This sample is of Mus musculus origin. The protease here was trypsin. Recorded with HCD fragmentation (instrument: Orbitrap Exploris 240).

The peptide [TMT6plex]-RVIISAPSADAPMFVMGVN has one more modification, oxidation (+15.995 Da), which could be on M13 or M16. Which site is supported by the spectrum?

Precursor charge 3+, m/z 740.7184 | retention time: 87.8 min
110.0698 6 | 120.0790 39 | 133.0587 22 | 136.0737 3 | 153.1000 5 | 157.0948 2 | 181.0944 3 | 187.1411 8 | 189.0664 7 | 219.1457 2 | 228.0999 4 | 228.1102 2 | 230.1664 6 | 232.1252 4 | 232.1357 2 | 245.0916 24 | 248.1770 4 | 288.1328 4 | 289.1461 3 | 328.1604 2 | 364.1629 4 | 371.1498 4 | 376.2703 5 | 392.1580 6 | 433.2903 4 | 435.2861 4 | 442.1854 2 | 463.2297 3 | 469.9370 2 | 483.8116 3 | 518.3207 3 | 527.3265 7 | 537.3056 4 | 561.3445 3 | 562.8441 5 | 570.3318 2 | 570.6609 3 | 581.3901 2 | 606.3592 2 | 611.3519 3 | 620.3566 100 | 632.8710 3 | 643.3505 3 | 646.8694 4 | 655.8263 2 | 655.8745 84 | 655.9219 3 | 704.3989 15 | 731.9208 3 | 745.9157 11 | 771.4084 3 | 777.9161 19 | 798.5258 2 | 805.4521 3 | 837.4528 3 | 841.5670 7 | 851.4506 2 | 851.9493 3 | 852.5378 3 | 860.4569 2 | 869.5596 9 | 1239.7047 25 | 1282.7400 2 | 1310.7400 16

The site turns out to be M13: [TMT6plex]-RVIISAPSADAPM[Oxidation]FVMGVN. Modification at M13 explains b13 2+ at 777.9161 and b14 2+ at 851.4506; modification at M16 does not.

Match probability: 99%
Annotation:
ion	m/z
imm. F	120.0790
y1	133.0587
internal GV	157.0948
internal MG	189.0664
cleaved tag	230.1664
y2	232.1252
internal PM[Oxidation]	245.0916
internal VMG	288.1328
y3	289.1461
internal PSAD	371.1498
internal PM[Oxidation]F	392.1580
b6 2+	435.2861
internal PSADA	442.1854
b7 2+	483.8116
b8-H2O 2+	518.3207
b8 2+	527.3265
b9 2+	562.8441
b3-NH3	581.3901
b10-H2O 2+	611.3519
b10 2+	620.3566
b11-H2O 2+	646.8694
b11 2+	655.8745
b12 2+	704.3989
b13 2+	777.9161
b5	798.5258
a6	841.5670
b14 2+	851.4506
b14 2+ isotope	851.9493
b6-NH3	852.5378
b6	869.5596
b10	1239.7047
a11	1282.7400
b11	1310.7400